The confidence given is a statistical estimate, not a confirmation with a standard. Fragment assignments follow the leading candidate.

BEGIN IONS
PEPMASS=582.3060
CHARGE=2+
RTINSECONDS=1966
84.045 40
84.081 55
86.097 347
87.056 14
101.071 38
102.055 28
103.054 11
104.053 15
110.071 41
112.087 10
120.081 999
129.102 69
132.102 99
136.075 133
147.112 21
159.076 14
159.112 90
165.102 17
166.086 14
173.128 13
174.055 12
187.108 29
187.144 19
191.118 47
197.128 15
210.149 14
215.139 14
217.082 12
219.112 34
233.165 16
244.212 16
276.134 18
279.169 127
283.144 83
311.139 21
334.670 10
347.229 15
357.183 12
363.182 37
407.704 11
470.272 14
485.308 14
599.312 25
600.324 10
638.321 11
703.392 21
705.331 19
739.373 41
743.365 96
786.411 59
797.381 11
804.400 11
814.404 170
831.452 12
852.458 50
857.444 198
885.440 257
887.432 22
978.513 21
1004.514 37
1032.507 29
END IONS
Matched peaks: immonium E-18 (84.05) | immonium L/I (86.10) | immonium E (102.06) | immonium R-17 (112.09) | immonium F (120.08) | y1 (132.10) | int(AF-28) (191.12) | int(ES) (217.08) | int(AF) (219.11) | y2 (279.17) | b6-18^2+ (334.67) | b3 (357.18) | b7-18^2+ (363.18) | b8^2+ (407.70) | b4 (470.27) | b5 (599.31) | b7 (743.37) | a8 (786.41) | b8-17 (797.38) | b8 (814.40) | a9 (857.44) | b9 (885.44) | a10 (1004.51) | b10 (1032.51)
Leading candidate: REAIESGAAFL 99%
PTMs: none
Chemical formula: C51H82N14O17
Calculated monoisotopic mass: 1162.5982 Da
Mass error: -0.7 ppm
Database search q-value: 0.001
Stretches of unproven order: R1-A3, S6-G7

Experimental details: In terms of species, the sample is from Homo sapiens. Immunopeptidomes of renal cell carcinoma tumours from 13 patients were profiled to find tumour-specific HLA class I ligands and neoantigens. Patient exome sequencing gave personalised protein databases. Peptides were identified by database search and de novo sequencing, and each tumour's peptides were fractionated and run as a fraction series. Recorded for this sample: material: kidney tumour tissue; clinical group: renal cell carcinoma; extract: HLA class I immunopeptides (W6/32 immunoprecipitation); fraction: 4. Take into account that no protease digestion was applied to these peptides. Run on Q Exactive HF.